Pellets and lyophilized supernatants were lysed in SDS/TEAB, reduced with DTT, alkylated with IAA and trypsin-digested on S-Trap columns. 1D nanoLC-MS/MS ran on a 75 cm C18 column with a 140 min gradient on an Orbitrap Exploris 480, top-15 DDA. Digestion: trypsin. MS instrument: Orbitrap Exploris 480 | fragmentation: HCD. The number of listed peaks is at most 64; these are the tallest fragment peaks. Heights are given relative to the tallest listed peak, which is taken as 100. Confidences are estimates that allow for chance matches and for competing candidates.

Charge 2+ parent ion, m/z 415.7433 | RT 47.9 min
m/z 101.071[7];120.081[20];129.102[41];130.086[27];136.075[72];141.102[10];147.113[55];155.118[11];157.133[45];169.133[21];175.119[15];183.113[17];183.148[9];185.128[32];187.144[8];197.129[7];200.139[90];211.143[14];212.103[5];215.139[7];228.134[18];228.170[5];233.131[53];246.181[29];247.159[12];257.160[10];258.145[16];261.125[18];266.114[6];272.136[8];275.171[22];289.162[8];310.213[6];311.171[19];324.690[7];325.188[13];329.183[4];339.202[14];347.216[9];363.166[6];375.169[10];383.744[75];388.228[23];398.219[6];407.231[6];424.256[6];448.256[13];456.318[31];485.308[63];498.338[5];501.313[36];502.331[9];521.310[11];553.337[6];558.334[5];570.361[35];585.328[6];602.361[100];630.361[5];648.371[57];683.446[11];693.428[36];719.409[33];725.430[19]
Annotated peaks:
mz,ion
147.113,y1
246.181,y2
456.318,y4
570.361,y5
683.446,y6
261.125,b2
375.169,b3
129.102,y1-18
130.086,y1-17
228.170,y2-18
553.337,y5-17
197.129,b2-64
311.171,b3-64
521.310,b5-64
233.131,a2
383.744,p-64^2
407.231,p-17^2
ID: M(+15.99)INPIVK, probability 0.99
Mods: oxidation on M1 | Precursor mass error: -1.3 ppm | Intensity explained: 31% | Bonds covered: 5 of 6 | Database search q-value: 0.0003 | Order not shown by the fragments: P4-I5